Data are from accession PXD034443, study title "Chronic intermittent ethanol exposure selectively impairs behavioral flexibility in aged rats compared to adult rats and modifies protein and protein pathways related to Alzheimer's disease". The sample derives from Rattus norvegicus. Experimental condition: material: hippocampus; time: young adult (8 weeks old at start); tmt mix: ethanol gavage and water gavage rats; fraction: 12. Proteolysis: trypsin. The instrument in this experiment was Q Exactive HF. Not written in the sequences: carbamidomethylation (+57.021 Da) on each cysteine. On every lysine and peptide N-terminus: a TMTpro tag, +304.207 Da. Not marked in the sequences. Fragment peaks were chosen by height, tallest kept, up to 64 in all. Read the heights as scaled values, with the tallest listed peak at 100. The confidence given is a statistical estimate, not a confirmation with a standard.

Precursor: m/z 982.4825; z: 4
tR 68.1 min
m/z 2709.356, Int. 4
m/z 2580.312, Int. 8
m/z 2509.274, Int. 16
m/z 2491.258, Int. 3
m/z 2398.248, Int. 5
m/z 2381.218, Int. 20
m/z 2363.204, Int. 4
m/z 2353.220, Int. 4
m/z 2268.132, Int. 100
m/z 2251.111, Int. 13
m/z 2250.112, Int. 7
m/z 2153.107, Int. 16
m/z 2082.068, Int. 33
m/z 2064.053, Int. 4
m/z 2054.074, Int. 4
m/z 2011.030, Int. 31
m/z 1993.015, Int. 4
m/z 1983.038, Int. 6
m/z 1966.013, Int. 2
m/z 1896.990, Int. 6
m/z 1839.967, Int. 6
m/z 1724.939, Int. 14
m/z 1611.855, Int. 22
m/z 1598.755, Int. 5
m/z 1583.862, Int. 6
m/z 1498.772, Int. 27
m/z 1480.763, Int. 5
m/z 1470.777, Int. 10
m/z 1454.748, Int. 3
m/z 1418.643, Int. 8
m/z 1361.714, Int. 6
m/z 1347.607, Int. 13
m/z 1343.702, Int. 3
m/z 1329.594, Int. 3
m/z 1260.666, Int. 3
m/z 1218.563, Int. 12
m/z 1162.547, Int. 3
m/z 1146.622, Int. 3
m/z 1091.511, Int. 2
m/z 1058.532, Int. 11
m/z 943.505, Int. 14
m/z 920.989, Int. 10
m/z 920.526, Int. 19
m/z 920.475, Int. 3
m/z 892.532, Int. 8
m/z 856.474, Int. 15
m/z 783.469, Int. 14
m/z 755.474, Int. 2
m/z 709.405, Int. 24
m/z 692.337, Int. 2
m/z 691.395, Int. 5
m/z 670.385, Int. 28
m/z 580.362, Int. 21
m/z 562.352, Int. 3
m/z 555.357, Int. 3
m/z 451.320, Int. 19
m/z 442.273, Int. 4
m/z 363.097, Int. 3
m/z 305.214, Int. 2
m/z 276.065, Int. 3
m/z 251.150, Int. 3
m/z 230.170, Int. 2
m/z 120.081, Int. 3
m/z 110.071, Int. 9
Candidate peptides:
- HIDIHPENTHILDGNAADLQAECDSFEEK (99%)
Modified residues: only the fixed ones
Calculated monoisotopic mass: 3925.9038 Da
Mass error: -0.7 ppm
Share of listed intensity explained: 95%
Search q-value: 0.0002
Neutral mass: 3925.901 Da
Peaks accounted for: 110.071 imm(H), 120.081 imm(F), 251.150 int. IH, 276.065 int. CD, 305.214 cleaved tag, 363.097 int. CDS, 442.273 b1, 451.320 y1, 555.357 b2, 562.352 y2-H2O, 580.362 y2, 670.385 b3, 691.395 y3-H2O, 692.337 int. PENTHI, 709.405 y3, 755.474 a4, 783.469 b4, 856.474 y4, 892.532 a5, 920.526 b5, 943.505 y5, 1058.532 y6, 1146.622 b7, 1162.547 y28+++, 1218.563 y7, 1260.666 b8, 1329.594 y8-H2O, 1343.702 b9-H2O, 1347.607 y8, 1361.714 b9, 1418.643 y9, 1470.777 a10, 1480.763 b10-H2O, 1498.772 b10, 1583.862 a11, 1611.855 b11, 1724.939 b12, 1839.967 b13, 1896.990 b14, 1983.038 a15, 1993.015 b15-H2O, 2011.030 b15, 2054.074 a16, 2064.053 b16-H2O, 2082.068 b16, 2153.107 b17, 2250.112 b18-H2O, 2251.111 b18-NH3, 2268.132 b18, 2353.220 a19, 2363.204 b19-H2O, 2381.218 b19, 2491.258 b20-H2O, 2509.274 b20, 2580.312 b21, 2709.356 b22